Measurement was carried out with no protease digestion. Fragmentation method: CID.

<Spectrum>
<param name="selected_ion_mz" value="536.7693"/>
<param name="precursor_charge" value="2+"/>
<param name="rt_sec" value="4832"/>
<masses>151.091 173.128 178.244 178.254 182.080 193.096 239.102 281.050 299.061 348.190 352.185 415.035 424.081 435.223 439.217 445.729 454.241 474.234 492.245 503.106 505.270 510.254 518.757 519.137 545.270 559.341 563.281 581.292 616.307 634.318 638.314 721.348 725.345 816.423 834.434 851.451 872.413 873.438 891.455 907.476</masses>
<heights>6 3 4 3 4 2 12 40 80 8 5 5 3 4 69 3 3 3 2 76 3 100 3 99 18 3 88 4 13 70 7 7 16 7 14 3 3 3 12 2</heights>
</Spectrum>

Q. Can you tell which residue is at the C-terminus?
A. Y = tyrosine.

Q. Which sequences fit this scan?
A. SIFSGAASLGY
Estimated probability: 0.99

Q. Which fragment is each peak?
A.
173.13  a2
182.08  y1
239.10  y2
348.19  b3
352.19  y3
435.22  b4
439.22  y4
474.23  b5-H2O
492.25  b5
510.25  y5
545.27  b6-H2O
563.28  b6
581.29  y6
616.31  b7-H2O
634.32  b7
638.31  y7
721.35  b8
725.35  y8
816.42  b9-H2O
834.43  b9
872.41  y9
873.44  b10-H2O
891.46  b10

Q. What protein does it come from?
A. Amyloid beta A4 precursor protein-binding family B member 1-interacting protein (APBB1IP, Q7Z5R6), residues 102 to 112.

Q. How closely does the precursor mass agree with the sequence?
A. m/z calculated: 536.7691. Resulting error: +0.3 ppm.

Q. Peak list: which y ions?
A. y1, y2, y3, y4, y5, y6, y7, y8 and y9.

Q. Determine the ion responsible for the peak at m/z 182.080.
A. m/z 182.080 = y1; the last residue (Y), charge 1+.